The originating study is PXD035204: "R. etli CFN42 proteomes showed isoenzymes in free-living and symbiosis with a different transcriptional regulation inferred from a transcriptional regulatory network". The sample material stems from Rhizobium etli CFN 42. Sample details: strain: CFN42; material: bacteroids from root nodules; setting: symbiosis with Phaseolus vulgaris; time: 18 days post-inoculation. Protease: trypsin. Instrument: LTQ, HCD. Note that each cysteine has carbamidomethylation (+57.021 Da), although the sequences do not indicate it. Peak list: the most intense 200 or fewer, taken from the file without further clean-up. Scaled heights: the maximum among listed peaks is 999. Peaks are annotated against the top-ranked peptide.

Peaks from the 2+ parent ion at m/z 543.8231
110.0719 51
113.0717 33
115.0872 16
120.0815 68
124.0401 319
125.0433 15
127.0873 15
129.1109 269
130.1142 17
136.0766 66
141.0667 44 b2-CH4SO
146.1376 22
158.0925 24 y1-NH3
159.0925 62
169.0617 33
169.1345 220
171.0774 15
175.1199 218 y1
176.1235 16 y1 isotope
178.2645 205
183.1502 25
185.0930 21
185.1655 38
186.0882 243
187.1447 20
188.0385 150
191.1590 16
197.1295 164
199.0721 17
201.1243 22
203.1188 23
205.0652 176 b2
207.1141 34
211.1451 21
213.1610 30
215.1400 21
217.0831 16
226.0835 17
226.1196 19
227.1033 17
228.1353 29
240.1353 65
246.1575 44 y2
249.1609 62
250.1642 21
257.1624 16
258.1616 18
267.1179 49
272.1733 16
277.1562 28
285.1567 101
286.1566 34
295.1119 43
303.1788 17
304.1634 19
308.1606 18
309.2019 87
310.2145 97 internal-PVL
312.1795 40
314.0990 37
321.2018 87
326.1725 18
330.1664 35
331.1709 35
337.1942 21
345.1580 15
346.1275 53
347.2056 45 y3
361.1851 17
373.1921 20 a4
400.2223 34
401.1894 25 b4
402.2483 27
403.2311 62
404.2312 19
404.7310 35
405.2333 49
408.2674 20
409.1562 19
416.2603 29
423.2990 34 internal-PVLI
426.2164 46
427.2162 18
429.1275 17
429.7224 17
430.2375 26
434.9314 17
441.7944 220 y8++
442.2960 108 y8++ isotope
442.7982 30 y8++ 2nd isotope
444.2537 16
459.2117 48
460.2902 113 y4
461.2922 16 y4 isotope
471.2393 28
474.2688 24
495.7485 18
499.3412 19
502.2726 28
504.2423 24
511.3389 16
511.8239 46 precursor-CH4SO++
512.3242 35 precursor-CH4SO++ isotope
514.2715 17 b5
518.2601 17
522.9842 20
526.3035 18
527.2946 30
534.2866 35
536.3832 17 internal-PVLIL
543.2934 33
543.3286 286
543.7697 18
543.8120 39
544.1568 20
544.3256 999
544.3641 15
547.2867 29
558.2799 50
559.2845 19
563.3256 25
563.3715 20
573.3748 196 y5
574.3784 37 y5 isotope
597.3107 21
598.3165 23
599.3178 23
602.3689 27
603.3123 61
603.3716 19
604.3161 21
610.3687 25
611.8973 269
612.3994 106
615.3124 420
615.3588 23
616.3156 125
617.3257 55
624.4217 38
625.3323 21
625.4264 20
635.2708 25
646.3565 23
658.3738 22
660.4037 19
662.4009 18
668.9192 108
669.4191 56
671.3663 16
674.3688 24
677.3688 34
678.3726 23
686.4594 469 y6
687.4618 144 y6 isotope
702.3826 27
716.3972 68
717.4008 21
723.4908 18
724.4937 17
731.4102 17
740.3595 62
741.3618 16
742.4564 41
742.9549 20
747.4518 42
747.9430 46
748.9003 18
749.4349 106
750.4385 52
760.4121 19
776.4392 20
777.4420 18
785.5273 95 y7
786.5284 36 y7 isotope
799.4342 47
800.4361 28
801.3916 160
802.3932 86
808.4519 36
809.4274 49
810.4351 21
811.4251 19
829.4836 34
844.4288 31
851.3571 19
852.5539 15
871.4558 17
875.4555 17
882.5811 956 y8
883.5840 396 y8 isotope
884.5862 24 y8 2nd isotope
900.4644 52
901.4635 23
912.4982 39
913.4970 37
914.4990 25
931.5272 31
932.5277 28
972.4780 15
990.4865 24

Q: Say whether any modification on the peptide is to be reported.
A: Yes, the peptide bears oxidation on M2.

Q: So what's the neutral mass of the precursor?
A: The value is 1085.632 Da, the product of (m/z − 1.00728) and 2.

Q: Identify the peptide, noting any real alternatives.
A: GM[+15.9949]PVLILTAR
Match probability: 0.99

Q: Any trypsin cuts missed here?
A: No, none.

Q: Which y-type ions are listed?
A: y1, y2, y3, y4, y5, y6, y7 and y8.

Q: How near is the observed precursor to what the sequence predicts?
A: Expected m/z 543.8206; deviation +4.5 ppm.

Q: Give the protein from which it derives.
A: Two-component response regulator protein (feuP, Q2KAP5), residues 72 to 81.